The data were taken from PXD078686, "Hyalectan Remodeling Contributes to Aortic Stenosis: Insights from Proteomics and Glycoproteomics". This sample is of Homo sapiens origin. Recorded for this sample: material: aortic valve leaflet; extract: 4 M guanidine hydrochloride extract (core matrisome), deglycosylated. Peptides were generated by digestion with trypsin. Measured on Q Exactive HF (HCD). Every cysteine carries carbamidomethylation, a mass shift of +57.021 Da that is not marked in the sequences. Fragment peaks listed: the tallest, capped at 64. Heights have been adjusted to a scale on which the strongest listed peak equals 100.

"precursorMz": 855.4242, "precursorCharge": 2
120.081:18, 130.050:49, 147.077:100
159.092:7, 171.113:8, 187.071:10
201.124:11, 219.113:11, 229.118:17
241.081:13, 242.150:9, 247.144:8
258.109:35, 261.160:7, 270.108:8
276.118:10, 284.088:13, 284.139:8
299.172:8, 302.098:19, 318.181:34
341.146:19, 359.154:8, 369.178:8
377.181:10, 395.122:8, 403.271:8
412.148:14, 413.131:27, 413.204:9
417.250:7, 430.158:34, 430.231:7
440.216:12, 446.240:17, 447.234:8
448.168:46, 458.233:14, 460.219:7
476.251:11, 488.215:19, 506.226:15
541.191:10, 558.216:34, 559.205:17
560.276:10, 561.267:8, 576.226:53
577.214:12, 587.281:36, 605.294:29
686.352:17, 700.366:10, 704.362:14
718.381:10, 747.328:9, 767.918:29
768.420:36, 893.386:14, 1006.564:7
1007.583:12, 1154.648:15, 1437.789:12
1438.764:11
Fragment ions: 120.081 imm(F) | 130.050 y1-NH3 | 147.077 y1 | 171.113 internal GI | 187.071 internal EG | 201.124 a2 | 219.113 internal AF | 229.118 b2 | 242.150 internal IQ | 247.144 internal FV | 258.109 y2-H2O | 261.160 internal IF | 276.118 y2 | 284.088 internal DGE-H2O | 299.172 internal GIQ | 302.098 internal DGE | 318.181 internal AFV | 359.154 internal EGTA | 369.178 b4-H2O | 377.181 internal GTAF | 417.250 internal VIFG | 430.158 y4-H2O | 440.216 b5-H2O | 446.240 internal FGIQ | 448.168 y4 | 558.216 y5-H2O | 559.205 y5-NH3 | 576.226 y5 | 587.281 b6-H2O | 605.294 b6 | 686.352 b7-H2O | 704.362 b7
Peptide: VEGTAFVIFGIQDGEQ
Chance of being right: 99%
Theoretical neutral mass: 1708.8308 Da | Error: +1.8 ppm | Explained intensity: 63% | Protein: Complement C3 (C3, P01024) | Protein positions: 265-280 | Species: Homo sapiens | Observed mass: 1708.834 Da | Order not fixed by the main ion series: V1-E2, G3-F6, I8-I11, D13-G14